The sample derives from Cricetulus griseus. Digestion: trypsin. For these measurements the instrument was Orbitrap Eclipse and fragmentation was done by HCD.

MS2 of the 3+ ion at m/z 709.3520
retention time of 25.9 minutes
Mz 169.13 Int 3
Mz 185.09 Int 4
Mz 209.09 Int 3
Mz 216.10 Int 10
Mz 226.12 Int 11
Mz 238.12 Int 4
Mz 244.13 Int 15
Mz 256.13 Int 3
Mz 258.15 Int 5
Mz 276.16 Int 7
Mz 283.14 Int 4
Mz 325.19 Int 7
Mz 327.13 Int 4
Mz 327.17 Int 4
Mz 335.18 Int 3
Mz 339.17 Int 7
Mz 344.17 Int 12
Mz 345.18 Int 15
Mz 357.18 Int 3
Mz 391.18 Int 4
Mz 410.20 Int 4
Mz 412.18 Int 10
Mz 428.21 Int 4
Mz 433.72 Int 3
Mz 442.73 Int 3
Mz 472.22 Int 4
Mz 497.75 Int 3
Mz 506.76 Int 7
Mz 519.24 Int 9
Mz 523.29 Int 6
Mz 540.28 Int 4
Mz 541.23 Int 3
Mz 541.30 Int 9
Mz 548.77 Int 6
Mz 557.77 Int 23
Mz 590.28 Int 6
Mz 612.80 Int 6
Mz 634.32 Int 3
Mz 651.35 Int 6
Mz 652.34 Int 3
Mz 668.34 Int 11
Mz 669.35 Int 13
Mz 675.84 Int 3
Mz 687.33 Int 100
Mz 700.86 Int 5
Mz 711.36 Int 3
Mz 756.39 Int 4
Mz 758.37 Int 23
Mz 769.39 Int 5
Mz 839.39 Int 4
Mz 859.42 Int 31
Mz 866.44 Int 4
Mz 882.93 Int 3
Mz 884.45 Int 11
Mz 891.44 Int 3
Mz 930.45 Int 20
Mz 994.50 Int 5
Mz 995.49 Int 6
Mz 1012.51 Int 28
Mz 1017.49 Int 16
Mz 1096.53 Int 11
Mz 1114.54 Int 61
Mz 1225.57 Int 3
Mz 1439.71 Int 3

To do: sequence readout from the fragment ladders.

The precursor ion (m/z 709.3520, charge 3+) has a neutral mass of 2125.034 Da.

Start at 19.018 (water plus a proton) and follow the y series from the C-terminus:
y2 276.16: +257.14 = maybe E + K, or R + T; order not shown
y3 391.18: +115.02 = D
y? 519.24: +128.06 = maybe Q, or A + G; order not shown
y? 590.28: +71.04 = A
y? 687.33: +97.05 = P
y? 758.37: +71.04 = A
y? 859.42: +101.05 = T
y? 930.45: +71.03 = A
y? 1017.49: +87.04 = S
y? 1114.54: +97.05 = P
Beyond the last y ion, up to the whole peptide (MH+): 1011.50 = an unresolved gap

b-ion series, N-terminus onward, starting at 1.007 (a proton):
b2 244.13: +243.12 = maybe D + K, or R + S; order not shown
b3 345.18: +101.05 = T
b5 541.30: +196.12 = maybe P + V; order not shown
b6 669.35: +128.05 = Q
b7 756.39: +87.04 = S
b8 884.45: +128.06 = Q
b9 1012.51: +128.06 = Q
b? 1439.71: +427.20 = an unresolved gap

What the steps support is {243.12}T{196.12}QSQQPSATAPA{128.06}D{257.14}; they leave the rest open.

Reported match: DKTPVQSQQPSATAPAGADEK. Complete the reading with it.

The gap of 243.12 is DK, calculated 243.122.
The gap of 196.12 is PV, calculated 196.121.
The gap of 128.06 is GA, calculated 128.059.
The gap of 257.14 is EK, calculated 257.138.
The peptide's calculated mass is 2125.029 Da.

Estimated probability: 99%
Ions assigned:
687.33  y7
1114.54  y12
859.42  y9
1012.51  b9
557.77  y12++
758.37  y8
930.45  y10
1017.49  y11
345.18  b3
244.13  b2
669.35  b6
344.17  y7++
668.34  int(PVQSQQ)
1096.53  y12-H2O
884.45  b8
226.12  b2-H2O
412.18  int(PAGAD)
216.10  int(QS)
541.30  b5
519.24  y5
325.19  int(PVQ)
276.16  y2
506.76  b9++
612.80  y13-H2O++
995.49  b9-NH3
590.28  y6
651.35  b6-H2O
523.29  b5-H2O
548.77  y12-H2O++
994.50  b9-H2O
258.15  y2-H2O
540.28  int(PVQSQ)
238.12  int(PSA-H2O)
327.17  b3-H2O
185.09  int(PS)
866.44  b8-H2O
472.22  int(QSQQ)
756.39  b7
391.18  y3
428.21  int(PSATA)
497.75  b9-H2O++
1225.57  y13-NH3
433.72  b8-H2O++
675.84  b13-H2O++
541.23  int(PAGADE)
711.36  b14-H2O++
891.44  y18++
256.13  int(PSA)
442.73  b8++
1439.71  b14
357.18  int(PSAT)
634.32  b12++
335.18  b6++
882.93  y18-NH3++